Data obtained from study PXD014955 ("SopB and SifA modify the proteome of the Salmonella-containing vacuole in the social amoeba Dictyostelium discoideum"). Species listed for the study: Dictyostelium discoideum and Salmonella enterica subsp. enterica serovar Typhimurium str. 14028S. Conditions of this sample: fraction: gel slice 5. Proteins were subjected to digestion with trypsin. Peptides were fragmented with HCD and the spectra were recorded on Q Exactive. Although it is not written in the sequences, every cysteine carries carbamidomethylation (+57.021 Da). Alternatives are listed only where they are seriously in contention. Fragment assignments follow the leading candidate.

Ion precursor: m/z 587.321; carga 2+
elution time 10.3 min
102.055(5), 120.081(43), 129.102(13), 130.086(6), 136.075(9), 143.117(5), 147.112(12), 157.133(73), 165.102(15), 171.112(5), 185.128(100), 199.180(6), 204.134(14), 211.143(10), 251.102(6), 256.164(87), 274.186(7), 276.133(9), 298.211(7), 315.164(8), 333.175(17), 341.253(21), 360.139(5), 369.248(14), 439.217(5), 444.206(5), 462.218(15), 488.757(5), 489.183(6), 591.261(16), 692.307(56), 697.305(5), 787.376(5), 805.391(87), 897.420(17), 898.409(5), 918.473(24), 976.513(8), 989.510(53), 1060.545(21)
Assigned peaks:
mz,ion
102.06,E immonium
129.10,y1-H2O
130.09,y1-NH3
147.11,y1
157.13,a2
185.13,b2
204.13,y2
256.16,b3
298.21,int AII
315.16,y3-H2O
333.18,y3
341.25,a4
360.14,int TEE
369.25,b4
444.21,y4-H2O
462.22,y4
489.18,int TEEQ(deam)
591.26,y5
692.31,y6
787.38,y7-H2O
805.39,y7
918.47,y8
989.51,y9
1060.55,y10
Top candidate: IAAIITEEQ(deam)GK
P(correct): 0.99
Alternatives: nothing close
Molecular formula: C51H88N12O19
Monoisotopic mass: 1172.6289 Da
Explained intensity: 81%
Backbone bonds with an ion: 10 of 10
Source protein: Probable methylmalonate-semialdehyde/malonate-semialdehyde dehydrogenase [acylating], mitochondrial (mmsdh, Q54I10)
Position in protein: 109-119
Organism: Dictyostelium discoideum
Observed mass: 1172.627 Da